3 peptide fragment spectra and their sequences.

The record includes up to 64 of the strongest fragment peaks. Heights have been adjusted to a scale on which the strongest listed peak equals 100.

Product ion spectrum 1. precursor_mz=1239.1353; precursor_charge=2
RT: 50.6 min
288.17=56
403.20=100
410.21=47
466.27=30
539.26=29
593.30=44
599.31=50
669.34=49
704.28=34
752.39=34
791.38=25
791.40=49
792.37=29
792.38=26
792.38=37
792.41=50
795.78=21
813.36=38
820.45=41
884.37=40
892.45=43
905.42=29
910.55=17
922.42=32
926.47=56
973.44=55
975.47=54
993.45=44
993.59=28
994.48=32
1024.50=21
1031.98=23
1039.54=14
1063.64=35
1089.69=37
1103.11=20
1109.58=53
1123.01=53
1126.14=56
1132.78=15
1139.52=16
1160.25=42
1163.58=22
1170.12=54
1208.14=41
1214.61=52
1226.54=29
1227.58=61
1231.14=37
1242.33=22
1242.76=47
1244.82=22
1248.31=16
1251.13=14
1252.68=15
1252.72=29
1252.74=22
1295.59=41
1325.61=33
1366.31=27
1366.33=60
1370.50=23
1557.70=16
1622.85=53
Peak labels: y6 = 791.40 | y7 = 905.42 | y9 = 1139.52 | y10 = 1226.54 | y11 = 1325.61 | y20++ = 1109.58 | b7 = 669.34 | b9 = 813.36 | b10 = 926.47 | b11 = 1039.54 | y8-NH3 = 975.47 | b17-CH4SO = 1622.85
Candidate: AGMPALQGSILLVSM(+15.99)SNPQYDIR
Reliability: 90%
From protein: Polypyrimidine tract-binding protein 1/2 (PTBP-E, A0AA51YE80)

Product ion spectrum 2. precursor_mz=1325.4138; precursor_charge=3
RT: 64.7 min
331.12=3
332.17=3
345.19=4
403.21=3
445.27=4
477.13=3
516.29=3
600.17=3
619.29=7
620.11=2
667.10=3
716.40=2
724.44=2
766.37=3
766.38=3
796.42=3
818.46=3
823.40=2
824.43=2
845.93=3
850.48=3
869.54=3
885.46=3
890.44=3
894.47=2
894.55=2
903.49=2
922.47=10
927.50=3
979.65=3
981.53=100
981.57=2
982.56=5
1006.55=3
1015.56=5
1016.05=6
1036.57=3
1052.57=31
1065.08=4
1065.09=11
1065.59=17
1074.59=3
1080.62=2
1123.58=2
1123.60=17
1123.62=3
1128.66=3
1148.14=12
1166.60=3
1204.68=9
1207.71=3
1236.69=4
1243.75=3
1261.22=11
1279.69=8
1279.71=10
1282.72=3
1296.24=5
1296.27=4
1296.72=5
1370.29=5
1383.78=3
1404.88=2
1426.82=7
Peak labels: y9 = 981.53 | y10 = 1052.57 | y11 = 1123.62 | y12 = 1236.69 | y13 = 1383.78 | b6 = 766.38 | b7 = 823.40 | b8 = 922.47 | b10 = 1166.60 | b11 = 1279.69 | a8 = 894.47
Candidate: LYVGWFGVLMIPTLLTAATVFIIAFIAAPPVDIDGIR
Reliability: 90%
From protein: Photosystem II protein D1 (psbA, P06631)

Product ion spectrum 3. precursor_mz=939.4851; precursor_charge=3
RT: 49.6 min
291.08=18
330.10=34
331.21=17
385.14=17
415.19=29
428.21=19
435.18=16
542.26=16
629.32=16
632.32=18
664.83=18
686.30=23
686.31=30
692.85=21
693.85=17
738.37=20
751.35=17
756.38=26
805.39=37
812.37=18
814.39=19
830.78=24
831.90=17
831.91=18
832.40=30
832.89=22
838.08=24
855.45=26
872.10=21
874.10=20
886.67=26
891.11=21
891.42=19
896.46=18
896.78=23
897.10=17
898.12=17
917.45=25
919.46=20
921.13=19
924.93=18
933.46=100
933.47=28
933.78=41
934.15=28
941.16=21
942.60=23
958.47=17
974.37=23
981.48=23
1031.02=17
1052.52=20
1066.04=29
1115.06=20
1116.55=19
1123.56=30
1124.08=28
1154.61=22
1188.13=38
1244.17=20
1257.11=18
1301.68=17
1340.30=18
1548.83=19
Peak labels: y11 = 1154.61 | y12 = 1301.68 | y21++ = 1123.56 | y23++ = 1244.17 | y25+++ = 896.46 | b13++ = 692.85 | b15++ = 831.91 | b18++ = 981.48 | b19++ = 1031.02 | y21-NH3++ = 1115.06 | parent-H2O+++ = 933.47 | b15++ M+1 = 832.40 | b15++ M+2 = 832.89 | y21++ M+1 = 1124.08
Candidate: EAEIKNGRLAMNGMFGLEVQSHVTGK
Reliability: 90%
From protein: Light-harvesting complex I LH38 proteins (P08976)

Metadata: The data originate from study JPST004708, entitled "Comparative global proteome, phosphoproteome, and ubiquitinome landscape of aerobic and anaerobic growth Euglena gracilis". The sample comes from Euglena gracilis. The sample: strain: NIES-48; material: cells; treatment: aerobic; medium: nitrogen-free modified Cramer-Myers medium pH 3.5; extract: K-epsilon-GG ubiquitin remnant peptide enrichment; method: timsTOF HT, 60 min gradient, DDA. Digestion was done with trypsin.